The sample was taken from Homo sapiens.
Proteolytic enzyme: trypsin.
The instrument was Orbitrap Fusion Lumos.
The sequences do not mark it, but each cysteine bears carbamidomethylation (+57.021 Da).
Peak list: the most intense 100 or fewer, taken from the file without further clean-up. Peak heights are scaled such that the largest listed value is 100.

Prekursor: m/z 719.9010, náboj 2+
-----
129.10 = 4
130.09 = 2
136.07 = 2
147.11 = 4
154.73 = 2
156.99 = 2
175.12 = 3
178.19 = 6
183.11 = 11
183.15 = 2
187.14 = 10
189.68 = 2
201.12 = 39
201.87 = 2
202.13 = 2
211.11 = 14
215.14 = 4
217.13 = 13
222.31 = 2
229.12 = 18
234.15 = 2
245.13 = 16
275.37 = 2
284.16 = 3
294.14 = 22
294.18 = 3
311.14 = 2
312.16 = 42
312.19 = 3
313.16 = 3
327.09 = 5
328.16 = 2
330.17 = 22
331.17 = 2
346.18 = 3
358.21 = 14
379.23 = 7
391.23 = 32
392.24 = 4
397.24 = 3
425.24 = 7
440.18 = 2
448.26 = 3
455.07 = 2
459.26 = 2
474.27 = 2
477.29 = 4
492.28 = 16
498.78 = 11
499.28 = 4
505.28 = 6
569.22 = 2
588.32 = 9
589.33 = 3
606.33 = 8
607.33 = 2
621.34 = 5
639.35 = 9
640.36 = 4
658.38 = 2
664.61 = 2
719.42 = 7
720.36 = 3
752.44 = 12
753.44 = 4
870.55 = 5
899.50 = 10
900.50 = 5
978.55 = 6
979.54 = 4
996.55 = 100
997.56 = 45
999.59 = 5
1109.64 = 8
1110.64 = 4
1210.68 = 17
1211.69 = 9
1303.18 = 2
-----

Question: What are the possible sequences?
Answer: EVTLPFLFTPFK, almost certain

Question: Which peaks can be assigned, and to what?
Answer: 147.11 = y1, 294.18 = y2, 391.23 = y3, 492.28 = y4, 639.35 = y5, 752.44 = y6, 899.50 = y7, 996.55 = y8, 498.78 = y8²⁺, 1109.64 = y9, 1210.68 = y10, 229.12 = b2, 330.17 = b3, 129.10 = y1-H2O, 130.09 = y1-NH3, 474.27 = y4-H2O, 621.34 = y5-H2O, 978.55 = y8-H2O, 211.11 = b2-H2O, 312.16 = b3-H2O, 425.24 = b4-H2O, 201.12 = a2, 187.14 = internal-TL-CO, 215.14 = internal-TL, 217.13 = internal-PF-CO, 245.13 = internal-PF, 328.16 = internal-FTP-H2O, 346.18 = internal-FTP, 358.21 = internal-LPF, 459.26 = internal-TLPF, 505.28 = internal-PFLF, 606.33 = internal-PFLFT, 202.13 = a2 isotope, 313.16 = b3-H2O isotope, 331.17 = b3 isotope, 392.24 = y3 isotope, 499.28 = y8²⁺ isotope, 607.33 = internal-PFLFT isotope, 640.36 = y5 isotope, 753.44 = y6 isotope, 900.50 = y7 isotope, 997.56 = y8 isotope, 1110.64 = y9 isotope, 1211.69 = y10 isotope

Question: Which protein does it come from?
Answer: GPI ethanolamine phosphate transferase 1 (PIGN, O95427), residues 380 to 391.

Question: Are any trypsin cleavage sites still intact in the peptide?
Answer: No missed cleavages.

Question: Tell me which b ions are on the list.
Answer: b2 and b3.

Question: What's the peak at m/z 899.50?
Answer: m/z 899.50 = y7; the last 7 residues (FLFTPFK), charge 1+.